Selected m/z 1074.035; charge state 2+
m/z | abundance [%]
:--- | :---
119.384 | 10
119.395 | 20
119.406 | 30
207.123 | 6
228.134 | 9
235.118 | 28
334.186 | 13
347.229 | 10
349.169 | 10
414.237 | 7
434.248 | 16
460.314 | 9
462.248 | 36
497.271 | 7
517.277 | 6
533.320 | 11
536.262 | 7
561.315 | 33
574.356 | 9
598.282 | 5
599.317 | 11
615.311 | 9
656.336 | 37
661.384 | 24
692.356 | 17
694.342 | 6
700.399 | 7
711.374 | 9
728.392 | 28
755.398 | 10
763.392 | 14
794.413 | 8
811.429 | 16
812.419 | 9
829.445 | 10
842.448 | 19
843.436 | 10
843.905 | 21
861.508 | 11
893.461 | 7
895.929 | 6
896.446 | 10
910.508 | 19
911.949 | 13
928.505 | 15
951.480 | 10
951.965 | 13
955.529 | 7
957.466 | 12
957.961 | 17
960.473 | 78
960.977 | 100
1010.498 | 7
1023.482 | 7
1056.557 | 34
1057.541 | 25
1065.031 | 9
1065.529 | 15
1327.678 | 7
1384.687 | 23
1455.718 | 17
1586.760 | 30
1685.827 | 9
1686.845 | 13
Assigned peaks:
207.123: int PH-28
228.134: b2
235.118: int PH
334.186: int PHV
349.169: y3
414.237: int NISV
462.248: b4
533.320: a5
536.262: int PHVMA
561.315: b5
599.317: y5
656.336: y6
692.356: b6
755.398: y7
763.392: b7
842.448: y8
911.949: y18^2
951.480: y19-18^2
951.965: y19-17^2
955.529: y9
957.466: b19^2
957.961: b19^2 13C
960.473: y19^2
960.977: y19^2 13C
1065.031: p-18^2
1065.529: p-17^2
1327.678: y13
1384.687: y14
1455.718: y15
1586.760: y16
1685.827: b17
Candidates, best first:
1) INPHVMAGGNSNISVGHIDSK | 0.99
Modifications: none | Share of listed intensity explained: 59% | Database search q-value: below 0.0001 | Organism: Cellulophaga lytica | Precursor neutral mass: 2146.055 Da | Residues the ladder does not order: I1-N2, G9-N12, S20-K21

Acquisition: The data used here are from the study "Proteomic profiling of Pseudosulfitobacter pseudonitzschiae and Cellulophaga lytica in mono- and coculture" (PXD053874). Species listed for the study: Cellulophaga lytica and Pseudosulfitobacter pseudonitzschiae. The sample: material: cells from agar colonies; medium: RMAR agar (1.2% agar). The proteins underwent trypsin digestion. Instrument: Orbitrap Exploris 480 (fragmentation by HCD).